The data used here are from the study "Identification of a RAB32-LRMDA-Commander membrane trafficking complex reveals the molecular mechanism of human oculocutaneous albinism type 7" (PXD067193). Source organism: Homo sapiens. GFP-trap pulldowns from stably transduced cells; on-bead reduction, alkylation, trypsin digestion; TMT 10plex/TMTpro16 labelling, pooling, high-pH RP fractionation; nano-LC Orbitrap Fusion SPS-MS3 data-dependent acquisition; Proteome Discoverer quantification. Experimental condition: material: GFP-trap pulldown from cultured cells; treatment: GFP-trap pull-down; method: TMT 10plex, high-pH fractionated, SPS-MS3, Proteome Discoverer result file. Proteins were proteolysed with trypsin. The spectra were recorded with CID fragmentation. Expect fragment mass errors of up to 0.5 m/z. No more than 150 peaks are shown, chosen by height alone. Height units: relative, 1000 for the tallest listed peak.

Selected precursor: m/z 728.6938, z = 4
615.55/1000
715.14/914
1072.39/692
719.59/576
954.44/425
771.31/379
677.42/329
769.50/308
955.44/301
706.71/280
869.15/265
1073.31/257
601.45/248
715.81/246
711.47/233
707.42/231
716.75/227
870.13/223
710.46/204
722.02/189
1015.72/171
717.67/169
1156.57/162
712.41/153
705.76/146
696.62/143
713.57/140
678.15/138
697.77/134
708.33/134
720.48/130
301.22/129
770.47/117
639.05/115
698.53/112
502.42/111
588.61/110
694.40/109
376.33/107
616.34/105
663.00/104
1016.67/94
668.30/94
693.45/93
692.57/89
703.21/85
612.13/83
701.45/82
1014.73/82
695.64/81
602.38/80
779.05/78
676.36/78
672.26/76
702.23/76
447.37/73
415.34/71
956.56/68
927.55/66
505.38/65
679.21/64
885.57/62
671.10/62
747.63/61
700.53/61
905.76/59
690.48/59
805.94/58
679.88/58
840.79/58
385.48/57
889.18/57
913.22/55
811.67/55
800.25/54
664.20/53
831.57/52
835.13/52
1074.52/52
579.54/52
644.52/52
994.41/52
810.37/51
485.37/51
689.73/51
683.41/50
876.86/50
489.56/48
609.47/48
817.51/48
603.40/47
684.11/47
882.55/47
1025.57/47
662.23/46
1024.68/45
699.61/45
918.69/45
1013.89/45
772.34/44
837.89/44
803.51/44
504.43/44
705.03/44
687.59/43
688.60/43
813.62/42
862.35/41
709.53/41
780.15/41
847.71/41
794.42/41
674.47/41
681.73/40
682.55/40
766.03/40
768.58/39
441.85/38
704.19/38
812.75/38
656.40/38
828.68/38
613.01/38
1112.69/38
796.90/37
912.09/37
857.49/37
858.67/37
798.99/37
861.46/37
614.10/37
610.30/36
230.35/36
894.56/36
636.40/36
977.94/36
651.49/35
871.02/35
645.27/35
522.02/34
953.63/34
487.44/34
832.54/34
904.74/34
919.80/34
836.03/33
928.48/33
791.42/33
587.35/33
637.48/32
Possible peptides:
1. [TMT6plex]-MRPEIAGLK[TMT6plex]PANPPVLPAPQK[TMT6plex] [95%]
Elemental formula: C125[13C]12H230N31[15N]3O32S | Calculated monoisotopic mass: 2910.7450 Da | Mass error: +0.4 ppm | Matched intensity: 27% | Bond coverage: 7 of 20 | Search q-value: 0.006 | From protein: Endoplasmic reticulum mannosyl-oligosaccharide 1,2-alpha-mannosidase (MAN1B1, Q9UKM7) | Organism: Homo sapiens | Measured neutral mass: 2910.746 Da | Order taken from the database: M1-A6, G7-N12, P13-V15, P17-A18
Annotated peaks:
301.22,y3++
376.33,y1
504.43,y2
588.61,y9++
601.45,y3
602.38,y3 iso1
677.42,b15+++
715.14,b16+++
769.50,y5
770.47,y5 iso1
771.31,b18+++
869.15,b12++
882.55,y6
927.55,b6
928.48,b6 iso1
1015.72,b15++
1072.39,b16++
1156.57,b18++